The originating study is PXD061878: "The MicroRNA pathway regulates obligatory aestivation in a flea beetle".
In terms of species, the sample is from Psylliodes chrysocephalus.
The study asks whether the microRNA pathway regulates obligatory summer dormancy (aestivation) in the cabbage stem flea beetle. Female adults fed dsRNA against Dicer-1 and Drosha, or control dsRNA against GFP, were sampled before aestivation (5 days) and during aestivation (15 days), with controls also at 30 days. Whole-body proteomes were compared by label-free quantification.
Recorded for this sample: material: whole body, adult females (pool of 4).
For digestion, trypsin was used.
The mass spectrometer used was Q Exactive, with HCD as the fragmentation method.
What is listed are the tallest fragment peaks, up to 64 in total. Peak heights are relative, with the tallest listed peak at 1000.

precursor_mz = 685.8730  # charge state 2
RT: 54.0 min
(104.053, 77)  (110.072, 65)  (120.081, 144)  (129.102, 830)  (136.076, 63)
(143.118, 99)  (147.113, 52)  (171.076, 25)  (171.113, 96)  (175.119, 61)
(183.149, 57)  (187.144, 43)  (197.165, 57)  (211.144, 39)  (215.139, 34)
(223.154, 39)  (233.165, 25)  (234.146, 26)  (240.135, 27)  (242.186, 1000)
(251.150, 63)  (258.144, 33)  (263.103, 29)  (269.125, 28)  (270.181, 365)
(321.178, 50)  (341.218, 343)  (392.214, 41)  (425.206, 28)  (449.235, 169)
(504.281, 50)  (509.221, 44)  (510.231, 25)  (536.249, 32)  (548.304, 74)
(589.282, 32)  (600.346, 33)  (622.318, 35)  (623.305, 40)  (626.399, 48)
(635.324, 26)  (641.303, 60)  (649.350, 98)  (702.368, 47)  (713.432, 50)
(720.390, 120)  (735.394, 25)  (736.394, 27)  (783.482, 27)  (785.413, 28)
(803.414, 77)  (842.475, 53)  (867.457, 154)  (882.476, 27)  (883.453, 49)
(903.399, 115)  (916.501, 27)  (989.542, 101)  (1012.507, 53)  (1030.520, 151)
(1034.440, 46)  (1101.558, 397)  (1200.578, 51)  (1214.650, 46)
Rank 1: (+57.02)-VIAYFATVGASSK
Probability correct: 80%
Competing matches: nothing close
Observed mass: 1369.731 Da
Fragment annotation: 242.186 a2, 129.102 a1, 1101.558 y11, 270.181 b2, 341.218 b3, 449.235 y5, 867.457 y9, 1030.520 y10, 120.081 imm F, 720.390 y8, 649.350 y7, 548.304 y6, 136.076 imm Y, 1012.507 y10-H2O, 147.113 y1, 504.281 b4, 321.178 y3, 1214.650 y12, 392.214 y4, 258.144 int(TVG), 240.135 int(TVG-H2O), 234.146 y2